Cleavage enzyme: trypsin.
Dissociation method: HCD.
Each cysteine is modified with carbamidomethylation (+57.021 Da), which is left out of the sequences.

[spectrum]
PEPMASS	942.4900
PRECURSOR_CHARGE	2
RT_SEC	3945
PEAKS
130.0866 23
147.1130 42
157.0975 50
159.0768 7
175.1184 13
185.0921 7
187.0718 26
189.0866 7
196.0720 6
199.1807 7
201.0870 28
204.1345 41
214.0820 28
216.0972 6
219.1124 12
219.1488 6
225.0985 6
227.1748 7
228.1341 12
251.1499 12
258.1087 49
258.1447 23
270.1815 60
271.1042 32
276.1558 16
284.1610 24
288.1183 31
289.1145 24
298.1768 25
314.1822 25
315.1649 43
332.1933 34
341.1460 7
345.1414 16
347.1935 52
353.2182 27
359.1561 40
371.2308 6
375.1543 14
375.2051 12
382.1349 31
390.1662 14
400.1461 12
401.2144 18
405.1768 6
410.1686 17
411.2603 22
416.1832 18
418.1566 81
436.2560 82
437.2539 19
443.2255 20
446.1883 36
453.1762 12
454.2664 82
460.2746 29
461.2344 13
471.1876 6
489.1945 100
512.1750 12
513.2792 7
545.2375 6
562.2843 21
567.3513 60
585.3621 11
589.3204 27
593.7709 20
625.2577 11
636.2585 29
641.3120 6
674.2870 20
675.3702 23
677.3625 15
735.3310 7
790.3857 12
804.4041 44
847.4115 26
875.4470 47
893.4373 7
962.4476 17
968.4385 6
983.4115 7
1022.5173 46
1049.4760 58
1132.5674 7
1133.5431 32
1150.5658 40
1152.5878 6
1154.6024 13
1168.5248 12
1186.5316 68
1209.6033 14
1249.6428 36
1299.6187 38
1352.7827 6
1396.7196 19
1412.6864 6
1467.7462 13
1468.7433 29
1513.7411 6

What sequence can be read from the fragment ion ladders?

Neutral mass 1882.965 Da (precursor m/z 942.4900, 2+).

y ladder from the C-terminus, baseline water + proton = 19.018:
y1 147.1130: +128.0952 = K
y2 204.1345: +57.0215 = G
y3 332.1933: +128.0588 = Q
y4 461.2344: +129.0411 = E
y5 562.2843: +101.0499 = T
y6 675.3702: +113.0859 = L/I
y7 790.3857: +115.0155 = D
y8 847.4115: +57.0258 = G
y9 962.4476: +115.0361 = D
y10 1049.4760: +87.0284 = S
y11 1186.5316: +137.0556 = H
y12 1299.6187: +113.0871 = L/I
y13 1412.6864: +113.0677 = L/I
y14 1513.7411: +101.0547 = T
The whole peptide (MH+) lies 370.23 above the last y ion, matching a stretch of undetermined residues

b series from the N-terminal end, starting value H+ (1.007):
b(n) 157.0975: +156.0902 = possibly R, or G + V
b(n) 270.1815: +113.0840 = L/I
b(n) 371.2308: +101.0493 = T
b(n) 585.3621: +214.1313 = possibly L/I + T
b(n) 1209.6033: +624.2412 = a stretch of undetermined residues

From these steps alone: {156.0902}LTTLLHSDGDLTEQGK. Each L may be isoleucine.

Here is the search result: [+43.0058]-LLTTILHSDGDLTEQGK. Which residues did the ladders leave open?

The gap of 156.0902 is [+43.0058]-L, calculated 156.090.
Peptide mass: 1882.964 Da (calculated).

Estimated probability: 0.99
Fragment matches: 130.0866: y1-NH3, 147.1130: y1, 157.0975: b1, 204.1345: y2, 270.1815: b2, 314.1822: y3-H2O, 315.1649: y3-NH3, 332.1933: y3, 341.1460: int. TEQ-H2O, 353.2182: b3-H2O, 359.1561: int. TEQ, 371.2308: b3, 443.2255: y4-H2O, 454.2664: b4-H2O, 461.2344: y4, 562.2843: y5, 567.3513: b5-H2O, 585.3621: b5, 593.7709: y11++, 641.3120: y12-H2O++, 675.3702: y6, 790.3857: y7, 847.4115: y8, 962.4476: y9, 1049.4760: y10, 1168.5248: y11-H2O, 1186.5316: y11, 1209.6033: b11, 1299.6187: y12, 1412.6864: y13, 1513.7411: y14